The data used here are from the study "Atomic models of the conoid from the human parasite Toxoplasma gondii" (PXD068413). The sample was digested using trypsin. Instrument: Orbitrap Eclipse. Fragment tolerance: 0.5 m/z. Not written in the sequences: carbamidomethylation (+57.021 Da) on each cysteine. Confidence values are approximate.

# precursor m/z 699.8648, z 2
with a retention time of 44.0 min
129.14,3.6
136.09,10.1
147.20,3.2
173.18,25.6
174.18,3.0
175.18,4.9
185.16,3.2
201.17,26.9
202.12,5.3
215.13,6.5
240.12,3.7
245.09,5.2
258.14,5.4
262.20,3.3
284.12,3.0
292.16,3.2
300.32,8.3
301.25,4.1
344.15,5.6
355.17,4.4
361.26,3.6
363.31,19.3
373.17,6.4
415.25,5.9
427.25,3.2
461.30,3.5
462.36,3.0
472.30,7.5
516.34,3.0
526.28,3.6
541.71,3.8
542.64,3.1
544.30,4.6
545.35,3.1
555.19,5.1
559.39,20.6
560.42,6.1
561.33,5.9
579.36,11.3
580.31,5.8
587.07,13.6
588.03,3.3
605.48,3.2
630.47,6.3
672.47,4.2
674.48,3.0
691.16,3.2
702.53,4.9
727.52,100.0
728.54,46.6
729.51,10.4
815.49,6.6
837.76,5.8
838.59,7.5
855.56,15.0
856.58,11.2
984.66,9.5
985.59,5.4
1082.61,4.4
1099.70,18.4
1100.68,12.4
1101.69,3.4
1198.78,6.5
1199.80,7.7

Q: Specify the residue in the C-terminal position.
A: Arginine (R).

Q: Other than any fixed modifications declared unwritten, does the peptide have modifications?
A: Nope.

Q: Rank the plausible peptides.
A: SIVDEQPAPSLSR - 99%

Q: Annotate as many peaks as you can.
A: 173.18 is a2, 175.18 is y1, 201.17 is b2, 262.20 is y2, 300.32 is b3, 415.25 is b4, 462.36 is y4, 516.34 is a5, 526.28 is b5-18, 544.30 is b5, 559.39 is y5, 560.42 is y5+i, 630.47 is y6, 672.47 is b6, 727.52 is y7, 728.54 is y7+i, 838.59 is y8-17, 855.56 is y8, 984.66 is y9, 985.59 is y9+i, 1082.61 is y10-17, 1099.70 is y10, 1100.68 is y10+i, 1198.78 is y11

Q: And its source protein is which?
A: Uncharacterized protein (TGME49_291650, S8G8L9), residues 416 to 428.

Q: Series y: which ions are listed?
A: y1, y2, y4, y5, y6, y7, y8, y9, y10 and y11.